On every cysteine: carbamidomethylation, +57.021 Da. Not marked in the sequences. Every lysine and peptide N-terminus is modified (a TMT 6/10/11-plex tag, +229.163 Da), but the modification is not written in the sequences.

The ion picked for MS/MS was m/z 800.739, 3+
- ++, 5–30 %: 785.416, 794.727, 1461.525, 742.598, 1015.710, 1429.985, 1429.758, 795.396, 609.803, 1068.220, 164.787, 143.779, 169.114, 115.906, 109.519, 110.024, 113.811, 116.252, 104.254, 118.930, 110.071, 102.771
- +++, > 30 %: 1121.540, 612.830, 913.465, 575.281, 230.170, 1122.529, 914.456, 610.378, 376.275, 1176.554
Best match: GCQPIEFDATGNRDYAK
Chance of being right: 90%
Calculated monoisotopic mass: 2399.1945 Da
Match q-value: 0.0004
From protein: Integrin subunit alpha V (ITGAV, A0ABI7YCS4)
Location: 95-111
Order not shown by the fragments: G1-Q3, P4-I5, F7-D8, A9-D14, Y15-A16
Explained peaks:
y1+: 376.275
y3+: 610.378
y9++: 612.830
y14++: 913.465
b3+: 575.281
b5+: 785.416
b6+: 914.456
b8+: 1176.554
parent-H2O+++: 794.727
cleaved tag: 230.170

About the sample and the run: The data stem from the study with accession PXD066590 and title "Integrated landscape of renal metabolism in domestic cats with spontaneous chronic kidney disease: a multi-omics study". Taxon: Felis catus. Sample conditions: material: kidney medulla. Proteolysis was carried out with trypsin. The measurements were made on Orbitrap Fusion Lumos.